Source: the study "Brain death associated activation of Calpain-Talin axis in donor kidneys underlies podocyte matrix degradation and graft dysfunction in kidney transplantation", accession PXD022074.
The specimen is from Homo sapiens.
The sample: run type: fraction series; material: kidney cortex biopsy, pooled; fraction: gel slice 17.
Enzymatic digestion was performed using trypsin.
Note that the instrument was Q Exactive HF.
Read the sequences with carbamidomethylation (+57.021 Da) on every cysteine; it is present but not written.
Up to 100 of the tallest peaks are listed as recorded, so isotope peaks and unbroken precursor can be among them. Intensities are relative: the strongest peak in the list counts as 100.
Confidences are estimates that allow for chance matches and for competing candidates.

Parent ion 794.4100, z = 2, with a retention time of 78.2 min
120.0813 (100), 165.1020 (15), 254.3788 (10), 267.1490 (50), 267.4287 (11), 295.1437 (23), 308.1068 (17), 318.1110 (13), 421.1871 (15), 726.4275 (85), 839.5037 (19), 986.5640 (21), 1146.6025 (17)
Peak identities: y(6) = 726.4275, y(7) +L = 839.5037, y(8) +F = 986.5640, y(9) +C = 1146.6025, b(2) +FF = 295.1437, a(2) = 267.1490, int FC = 308.1068, int CFL = 421.1871, immonium F = 120.0813
Peptide call: FFFCFLPNIINR
How sure: 90%
Lower-ranked matches: none
Formula: C78H110N18O16S; Bonds covered: 5 of 11; Protein match: Lysophospholipase D GDPD3 (GDPD3, Q7L5L3); Protein positions: 225-236; Protein's organism: Homo sapiens; Stretches of unproven order: P7-R12